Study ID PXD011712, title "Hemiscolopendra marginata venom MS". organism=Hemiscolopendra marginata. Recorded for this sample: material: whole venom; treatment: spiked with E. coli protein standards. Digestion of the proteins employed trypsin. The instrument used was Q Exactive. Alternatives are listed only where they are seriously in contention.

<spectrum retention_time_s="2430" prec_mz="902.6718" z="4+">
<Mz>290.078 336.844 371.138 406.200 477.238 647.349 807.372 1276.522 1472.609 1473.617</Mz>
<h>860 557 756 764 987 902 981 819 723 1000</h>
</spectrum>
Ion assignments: 406.200 y4; 477.238 y5 +A; 647.349 y7 +GL; 807.372 y8 +C[Carbamidomethyl]; 1472.609 y13; 371.138 b3-NH3; 1276.522 b11-NH3; 290.078 internal C[Carbamidomethyl]E; 1473.617 y13 isotope
Candidates:
- QVC[Carbamidomethyl]EYDVGRGEPVIYEIKNDIC[Carbamidomethyl]YC[Carbamidomethyl]GLASSGR, possible
Neutral mass: 3606.658 Da